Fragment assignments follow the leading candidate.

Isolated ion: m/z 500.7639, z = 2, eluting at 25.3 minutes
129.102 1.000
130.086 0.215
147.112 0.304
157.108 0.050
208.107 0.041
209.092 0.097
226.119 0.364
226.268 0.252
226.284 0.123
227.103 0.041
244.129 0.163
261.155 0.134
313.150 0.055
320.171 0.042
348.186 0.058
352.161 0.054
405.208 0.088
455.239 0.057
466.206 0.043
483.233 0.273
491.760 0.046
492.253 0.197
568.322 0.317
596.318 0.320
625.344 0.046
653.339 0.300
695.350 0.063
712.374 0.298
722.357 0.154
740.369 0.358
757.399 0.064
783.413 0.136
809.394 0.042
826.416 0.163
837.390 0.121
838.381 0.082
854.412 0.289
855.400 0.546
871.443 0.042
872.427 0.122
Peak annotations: y1-H2O 129.102, y1-NH3 130.086, y1 147.112, y2-NH3 244.129, y2 261.155, b2 320.171, y3 348.186, y4 405.208, a3 455.239, b3-NH3 466.206, b3 483.233, precursor-H2O(2+) 491.760, precursor-NH3(2+) 492.253, a4 568.322, b4 596.318, a5 625.344, b5 653.339, a6 712.374, b6-H2O 722.357, b6 740.369, a7 826.416, b7-NH3 837.390, b7 854.412
Match: RYYIGSNK, firm
Mods: none | Mass error: -0.5 ppm | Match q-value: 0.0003 | Source protein: NAD(P)-binding domain-containing protein (CHLRE_02g083800v5, A0A2K3E0N9) | Position in protein: 299-306 | Residues whose order the peaks leave open: R1-Y2

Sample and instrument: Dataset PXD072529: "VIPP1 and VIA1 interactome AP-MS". Species listed for the study: Synechocystis sp. PCC 6803 and Chlamydomonas reinhardtii. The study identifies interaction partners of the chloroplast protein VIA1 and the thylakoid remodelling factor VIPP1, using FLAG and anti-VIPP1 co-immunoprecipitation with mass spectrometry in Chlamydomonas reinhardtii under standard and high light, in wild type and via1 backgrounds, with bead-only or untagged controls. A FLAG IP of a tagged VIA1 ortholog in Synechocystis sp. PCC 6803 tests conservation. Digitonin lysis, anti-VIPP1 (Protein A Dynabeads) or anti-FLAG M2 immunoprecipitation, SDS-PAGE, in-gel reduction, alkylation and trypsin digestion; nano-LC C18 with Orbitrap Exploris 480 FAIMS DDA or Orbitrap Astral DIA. Protease for the digest: trypsin. The fragments were produced by HCD.